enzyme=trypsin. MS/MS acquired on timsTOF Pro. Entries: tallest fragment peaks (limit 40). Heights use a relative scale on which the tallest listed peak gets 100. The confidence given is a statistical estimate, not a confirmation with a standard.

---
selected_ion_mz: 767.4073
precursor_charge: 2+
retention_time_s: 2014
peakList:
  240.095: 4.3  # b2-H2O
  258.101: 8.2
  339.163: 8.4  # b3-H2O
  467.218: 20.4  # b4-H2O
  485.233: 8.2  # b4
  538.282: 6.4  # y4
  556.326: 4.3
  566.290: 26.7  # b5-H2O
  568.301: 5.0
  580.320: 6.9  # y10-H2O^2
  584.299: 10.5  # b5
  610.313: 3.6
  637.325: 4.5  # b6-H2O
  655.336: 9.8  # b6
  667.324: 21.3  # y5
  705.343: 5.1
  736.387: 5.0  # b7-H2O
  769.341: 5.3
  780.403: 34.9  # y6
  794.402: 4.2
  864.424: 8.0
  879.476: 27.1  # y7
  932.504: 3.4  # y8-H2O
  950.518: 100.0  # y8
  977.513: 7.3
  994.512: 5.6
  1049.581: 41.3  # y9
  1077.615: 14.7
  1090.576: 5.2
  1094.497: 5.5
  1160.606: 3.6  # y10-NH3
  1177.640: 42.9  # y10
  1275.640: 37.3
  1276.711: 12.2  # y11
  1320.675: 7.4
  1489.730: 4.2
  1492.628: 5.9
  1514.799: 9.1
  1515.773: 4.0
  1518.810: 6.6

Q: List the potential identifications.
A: {"EQVQVAVLEEYVK": "99%"}

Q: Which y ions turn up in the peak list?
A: y4, y5, y6, y7, y8, y9, y10 and y11.

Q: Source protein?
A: Altered inheritance of mitochondria protein 41 (AIM41, A0A9W4UJP0), residues 110 to 122.

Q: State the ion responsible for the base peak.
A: m/z 950.518 represents y8, namely the last 8 residues (AVLEEYVK), charge 1+.

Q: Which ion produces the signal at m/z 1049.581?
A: Peak at m/z 1049.581, assigned y9: the last 9 residues (VAVLEEYVK), charge 1+.